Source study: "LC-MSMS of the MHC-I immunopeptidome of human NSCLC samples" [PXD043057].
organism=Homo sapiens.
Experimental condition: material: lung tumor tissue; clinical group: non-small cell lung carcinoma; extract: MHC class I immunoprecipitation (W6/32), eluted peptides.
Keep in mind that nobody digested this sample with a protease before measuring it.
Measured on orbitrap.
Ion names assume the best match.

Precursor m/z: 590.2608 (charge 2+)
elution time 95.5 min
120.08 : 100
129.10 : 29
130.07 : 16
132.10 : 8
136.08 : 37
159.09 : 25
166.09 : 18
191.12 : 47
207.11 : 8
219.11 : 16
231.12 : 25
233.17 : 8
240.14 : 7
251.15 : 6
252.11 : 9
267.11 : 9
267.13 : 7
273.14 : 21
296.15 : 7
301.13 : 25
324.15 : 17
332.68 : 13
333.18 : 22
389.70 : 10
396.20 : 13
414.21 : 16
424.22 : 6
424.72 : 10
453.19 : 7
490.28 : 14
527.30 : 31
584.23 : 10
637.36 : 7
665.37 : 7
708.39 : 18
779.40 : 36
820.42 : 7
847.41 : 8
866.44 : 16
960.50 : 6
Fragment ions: 132.10 y1, 267.11 b2, 453.19 b3, 584.23 b4, 136.08 imm Y, 159.09 imm W
Sequence: HEWMYTEAL [probable]
Mods: none | Molecular formula: C54H74N12O16S | Precursor mass error: +0.3 ppm | Explained intensity: 14% | Bond coverage: 4 of 8 | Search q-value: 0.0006 | From protein: SWI/SNF-related matrix-associated actin-dependent regulator of chromatin subfamily A containing DEAD/H box 1 (SMARCAD1, Q9H4L7) | Species: Homo sapiens | Precursor neutral mass: 1178.507 Da